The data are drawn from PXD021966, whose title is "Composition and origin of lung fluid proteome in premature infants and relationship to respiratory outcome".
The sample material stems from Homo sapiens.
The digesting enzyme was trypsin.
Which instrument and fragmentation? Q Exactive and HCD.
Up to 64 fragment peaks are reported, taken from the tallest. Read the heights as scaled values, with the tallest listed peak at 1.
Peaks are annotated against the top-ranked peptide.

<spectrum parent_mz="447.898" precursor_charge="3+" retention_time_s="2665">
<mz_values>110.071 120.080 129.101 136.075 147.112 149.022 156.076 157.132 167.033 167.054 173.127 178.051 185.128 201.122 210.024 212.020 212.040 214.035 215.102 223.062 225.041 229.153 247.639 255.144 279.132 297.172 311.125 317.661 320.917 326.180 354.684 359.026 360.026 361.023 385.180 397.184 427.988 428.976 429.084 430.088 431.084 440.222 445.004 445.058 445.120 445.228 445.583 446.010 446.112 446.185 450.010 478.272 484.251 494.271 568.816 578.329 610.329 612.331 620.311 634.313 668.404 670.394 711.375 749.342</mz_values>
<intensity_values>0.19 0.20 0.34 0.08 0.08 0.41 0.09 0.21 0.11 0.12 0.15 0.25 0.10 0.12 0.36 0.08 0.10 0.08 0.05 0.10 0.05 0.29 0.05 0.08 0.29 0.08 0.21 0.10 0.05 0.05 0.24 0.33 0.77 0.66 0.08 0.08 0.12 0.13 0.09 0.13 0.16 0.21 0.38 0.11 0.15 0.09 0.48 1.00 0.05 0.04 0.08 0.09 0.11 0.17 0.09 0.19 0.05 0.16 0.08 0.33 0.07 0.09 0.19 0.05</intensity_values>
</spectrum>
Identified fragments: y(1) 147.112 | y(5) 634.313 | y(5)++ 317.661 | y(6) 749.342 | b(4) 494.271 | b(4)++ 247.639 | b(5)++ 297.172 | b(6)++ 354.684 | y(1)-H2O 129.101 | imm. H 110.071 | imm. F 120.080
Peptide: DKLHVDPENFK - tentative
Precursor neutral mass: 1340.672 Da